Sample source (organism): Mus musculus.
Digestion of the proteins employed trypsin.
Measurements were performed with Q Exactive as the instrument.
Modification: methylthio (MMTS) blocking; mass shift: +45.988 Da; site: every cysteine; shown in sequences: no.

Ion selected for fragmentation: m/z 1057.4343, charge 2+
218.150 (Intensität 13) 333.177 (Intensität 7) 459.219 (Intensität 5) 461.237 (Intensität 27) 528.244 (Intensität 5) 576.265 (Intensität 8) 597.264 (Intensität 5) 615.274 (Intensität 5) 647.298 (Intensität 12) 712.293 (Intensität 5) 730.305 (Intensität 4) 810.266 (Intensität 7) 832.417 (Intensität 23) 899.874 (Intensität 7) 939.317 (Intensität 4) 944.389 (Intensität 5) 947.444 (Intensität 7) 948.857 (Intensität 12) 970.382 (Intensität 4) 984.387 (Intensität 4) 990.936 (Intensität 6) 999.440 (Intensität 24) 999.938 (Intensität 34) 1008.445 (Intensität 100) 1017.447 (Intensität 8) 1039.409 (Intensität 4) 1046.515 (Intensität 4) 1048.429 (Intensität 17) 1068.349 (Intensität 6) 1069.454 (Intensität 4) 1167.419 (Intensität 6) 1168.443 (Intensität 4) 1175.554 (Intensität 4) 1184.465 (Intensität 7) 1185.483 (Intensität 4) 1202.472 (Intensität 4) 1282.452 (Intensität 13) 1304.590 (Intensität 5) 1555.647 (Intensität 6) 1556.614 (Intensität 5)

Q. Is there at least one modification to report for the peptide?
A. The answer is no.

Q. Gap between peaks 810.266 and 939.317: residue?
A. The two peaks differ by 129.051; this matches glutamate (E), residue mass 129.043.

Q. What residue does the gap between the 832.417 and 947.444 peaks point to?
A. Subtraction gives 115.027, which matches the residue mass of aspartate (D) (115.027).

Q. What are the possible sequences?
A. KGTGDCSDEEVDGKADGADAK
Confidence in the match: 0.99

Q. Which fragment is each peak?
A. 218.150 y2; 333.177 y3; 459.219 b5; 461.237 y5; 576.265 y6; 647.298 y7; 810.266 b8; 832.417 y9; 939.317 b9; 947.444 y10; 948.857 b19++; 984.387 b20++; 1046.515 y11; 1048.429 precursor-H2O++; 1068.349 b10; 1167.419 b11; 1175.554 y12; 1282.452 b12; 1304.590 y13

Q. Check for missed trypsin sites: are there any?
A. Cleavage did not occur after K1 and K14; the total is 2.

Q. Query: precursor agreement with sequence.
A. Theory gives m/z 1057.4361; the error is then -1.7 ppm.

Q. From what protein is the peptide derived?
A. Myosin-9 (Myh9, Q8VDD5), residues 1937 to 1957.

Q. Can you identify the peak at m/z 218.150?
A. The peak at m/z 218.150 is y2: the last 2 residues (AK), charge 1+.